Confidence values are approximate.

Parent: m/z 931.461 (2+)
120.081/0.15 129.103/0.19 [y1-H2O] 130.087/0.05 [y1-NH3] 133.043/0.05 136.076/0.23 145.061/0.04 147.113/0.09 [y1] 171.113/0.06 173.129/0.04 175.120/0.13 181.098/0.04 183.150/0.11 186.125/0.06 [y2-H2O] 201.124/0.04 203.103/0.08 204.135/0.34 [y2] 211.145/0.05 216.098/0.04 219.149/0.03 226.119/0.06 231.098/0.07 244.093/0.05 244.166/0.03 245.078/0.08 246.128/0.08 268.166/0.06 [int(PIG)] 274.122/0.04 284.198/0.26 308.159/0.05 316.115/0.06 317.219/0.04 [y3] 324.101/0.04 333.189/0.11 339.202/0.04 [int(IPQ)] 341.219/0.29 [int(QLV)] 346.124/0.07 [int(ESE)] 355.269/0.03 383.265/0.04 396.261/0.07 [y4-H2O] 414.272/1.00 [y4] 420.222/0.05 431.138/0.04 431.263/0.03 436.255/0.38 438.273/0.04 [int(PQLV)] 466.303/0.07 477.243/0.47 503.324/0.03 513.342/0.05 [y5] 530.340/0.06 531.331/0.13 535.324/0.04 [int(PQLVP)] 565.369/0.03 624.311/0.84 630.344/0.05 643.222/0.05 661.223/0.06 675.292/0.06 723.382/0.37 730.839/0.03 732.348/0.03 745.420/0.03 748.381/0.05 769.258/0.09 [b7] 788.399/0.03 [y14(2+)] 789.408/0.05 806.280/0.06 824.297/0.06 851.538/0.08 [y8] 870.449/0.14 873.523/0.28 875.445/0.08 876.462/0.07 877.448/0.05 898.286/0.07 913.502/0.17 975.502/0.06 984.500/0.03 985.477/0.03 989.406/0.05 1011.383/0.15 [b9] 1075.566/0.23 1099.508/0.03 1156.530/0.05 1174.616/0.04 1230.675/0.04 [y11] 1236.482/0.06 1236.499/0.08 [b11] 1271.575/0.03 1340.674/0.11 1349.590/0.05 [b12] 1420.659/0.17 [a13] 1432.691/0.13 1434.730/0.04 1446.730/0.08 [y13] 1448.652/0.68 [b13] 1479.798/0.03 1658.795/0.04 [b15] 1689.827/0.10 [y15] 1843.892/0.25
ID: ATNESEDEIPQLVPIGK with a sodium ion in place of a proton (+21.982 Da) (unlocalised), probability 0.90
From protein: Ribosomal L1 domain-containing protein 1 (RSL1D1, O76021)
Location: 357-373
Taxon: Homo sapiens

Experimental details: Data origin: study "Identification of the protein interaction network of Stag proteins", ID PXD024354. The biological material was derived from Homo sapiens. The proteins had been digested by trypsin. Data were collected on Q Exactive. These are deconvoluted peaks, so an ion of higher charge, the precursor included, can appear at its 1+ m/z.